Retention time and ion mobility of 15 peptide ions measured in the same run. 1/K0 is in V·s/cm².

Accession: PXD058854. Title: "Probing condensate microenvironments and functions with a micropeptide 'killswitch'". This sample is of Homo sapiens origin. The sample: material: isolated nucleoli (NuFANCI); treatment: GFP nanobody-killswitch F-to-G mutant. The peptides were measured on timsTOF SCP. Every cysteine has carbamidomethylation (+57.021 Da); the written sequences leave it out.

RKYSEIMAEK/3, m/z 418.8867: 14.2 min, 1/K0 0.739
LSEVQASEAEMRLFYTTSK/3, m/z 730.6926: 42.0 min, 1/K0 0.949
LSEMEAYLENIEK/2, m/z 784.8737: 44.3 min, 1/K0 1.036
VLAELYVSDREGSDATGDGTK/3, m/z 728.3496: 29.6 min, 1/K0 0.898
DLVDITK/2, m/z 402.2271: 27.9 min, 1/K0 0.738
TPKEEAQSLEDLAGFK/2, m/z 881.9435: 38.5 min, 1/K0 1.101
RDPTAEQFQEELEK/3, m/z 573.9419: 28.5 min, 1/K0 0.788
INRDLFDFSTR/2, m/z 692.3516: 37.1 min, 1/K0 1.014
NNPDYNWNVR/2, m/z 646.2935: 25.5 min, 1/K0 0.915
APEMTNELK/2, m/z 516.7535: 19.9 min, 1/K0 0.846
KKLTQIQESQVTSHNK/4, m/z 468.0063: 12.8 min, 1/K0 0.764
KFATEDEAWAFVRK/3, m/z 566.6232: 33.9 min, 1/K0 0.844
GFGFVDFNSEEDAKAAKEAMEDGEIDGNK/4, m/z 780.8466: 43.7 min, 1/K0 0.987
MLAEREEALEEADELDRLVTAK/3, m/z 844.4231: 45.1 min, 1/K0 1.066
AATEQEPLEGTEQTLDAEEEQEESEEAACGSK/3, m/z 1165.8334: 35.8 min, 1/K0 1.094